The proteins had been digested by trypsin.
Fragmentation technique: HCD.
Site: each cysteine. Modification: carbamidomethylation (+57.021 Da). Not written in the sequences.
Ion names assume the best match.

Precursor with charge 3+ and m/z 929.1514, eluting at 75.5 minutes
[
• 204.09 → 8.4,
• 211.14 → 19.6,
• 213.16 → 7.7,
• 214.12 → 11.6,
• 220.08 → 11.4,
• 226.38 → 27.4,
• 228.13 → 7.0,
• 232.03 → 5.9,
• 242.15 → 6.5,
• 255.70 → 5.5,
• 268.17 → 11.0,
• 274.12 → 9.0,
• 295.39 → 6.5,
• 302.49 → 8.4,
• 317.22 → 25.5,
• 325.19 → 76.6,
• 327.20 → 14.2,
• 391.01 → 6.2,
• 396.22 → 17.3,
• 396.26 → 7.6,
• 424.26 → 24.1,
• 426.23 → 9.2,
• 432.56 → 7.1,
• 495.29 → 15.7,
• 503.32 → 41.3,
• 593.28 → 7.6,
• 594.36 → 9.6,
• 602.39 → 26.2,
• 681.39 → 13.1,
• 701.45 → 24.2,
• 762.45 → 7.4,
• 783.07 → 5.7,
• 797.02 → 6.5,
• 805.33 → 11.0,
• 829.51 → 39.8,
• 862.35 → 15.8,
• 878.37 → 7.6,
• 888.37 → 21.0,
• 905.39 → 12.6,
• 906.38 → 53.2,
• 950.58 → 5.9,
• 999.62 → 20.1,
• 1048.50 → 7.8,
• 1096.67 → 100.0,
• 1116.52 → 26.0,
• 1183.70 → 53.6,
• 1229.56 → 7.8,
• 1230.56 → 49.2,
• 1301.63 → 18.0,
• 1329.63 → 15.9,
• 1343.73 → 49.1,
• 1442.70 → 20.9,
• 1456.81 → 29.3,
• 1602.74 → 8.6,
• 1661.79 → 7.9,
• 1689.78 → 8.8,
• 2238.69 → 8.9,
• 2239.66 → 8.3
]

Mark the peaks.
317.22 y3
503.32 y5
602.39 y6
701.45 y7
829.51 y8
999.62 y10
1096.67 y11
1183.70 y12
1343.73 y13
1456.81 y14
805.33 b7
906.38 b8
1116.52 b10
1230.56 b11
1329.63 b12
1442.70 b13
1602.74 b14
1689.78 b15
888.37 b8-H2O
1301.63 a12
1661.79 a15
211.14 internal PL
213.16 internal VL
214.12 internal NV
228.13 internal LN
242.15 internal IQ
268.17 internal PGI
274.12 internal LC
325.19 internal PLN
327.20 internal LNV
396.22 internal PGIQ
424.26 internal PLNV
426.23 internal TPLN
495.29 internal PGIQV
594.36 internal PGIQVV

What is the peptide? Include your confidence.
#1 SDTQ(deam)RDTTPLNVLCSPGIQVVSVGIK - 0.90